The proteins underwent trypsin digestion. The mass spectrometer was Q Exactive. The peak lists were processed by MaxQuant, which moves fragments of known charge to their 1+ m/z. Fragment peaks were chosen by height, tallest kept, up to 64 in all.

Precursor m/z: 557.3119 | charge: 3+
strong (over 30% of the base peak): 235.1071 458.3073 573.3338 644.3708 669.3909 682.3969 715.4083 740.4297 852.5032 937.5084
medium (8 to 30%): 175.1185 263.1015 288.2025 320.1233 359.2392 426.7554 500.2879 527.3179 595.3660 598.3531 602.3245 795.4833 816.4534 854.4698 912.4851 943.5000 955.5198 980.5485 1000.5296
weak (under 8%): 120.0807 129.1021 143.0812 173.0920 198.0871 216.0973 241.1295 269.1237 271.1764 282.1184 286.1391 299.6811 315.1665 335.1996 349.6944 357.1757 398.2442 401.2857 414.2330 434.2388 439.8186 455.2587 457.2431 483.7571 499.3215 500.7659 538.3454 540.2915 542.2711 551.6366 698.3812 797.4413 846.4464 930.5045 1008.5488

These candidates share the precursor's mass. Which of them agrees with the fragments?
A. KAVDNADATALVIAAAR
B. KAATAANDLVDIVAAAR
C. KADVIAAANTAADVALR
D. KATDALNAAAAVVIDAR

KADVIAAANTAADVALR, labeled C. Per candidate, the matched b and y ions number 2 for A, 4 for B, 19 for C and 2 for D.

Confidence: 99%
Fragment matches:
175.12 → y1
288.20 → y2
359.24 → y3
458.31 → y4
573.33 → y5
644.37 → y6
715.41 → y7
816.45 → y8
930.50 → y9
315.17 → b3
414.23 → b4
527.32 → b5
598.35 → b6
299.68 → b6 2+
669.39 → b7
335.20 → b7 2+
740.43 → b8
854.47 → b9
955.52 → b10
271.18 → y2-NH3
698.38 → y7-NH3
349.69 → y7-NH3 2+
912.49 → y9-H2O
457.24 → y9-NH3 2+
937.51 → b10-H2O
1008.55 → b11-H2O
540.29 → b12-H2O 2+
499.32 → a5
551.64 → precursor-NH3 3+
143.08 → internal AA
173.09 → internal TA
198.09 → internal NT-H2O
216.10 → internal NT
286.14 → internal ADV
357.18 → internal AADV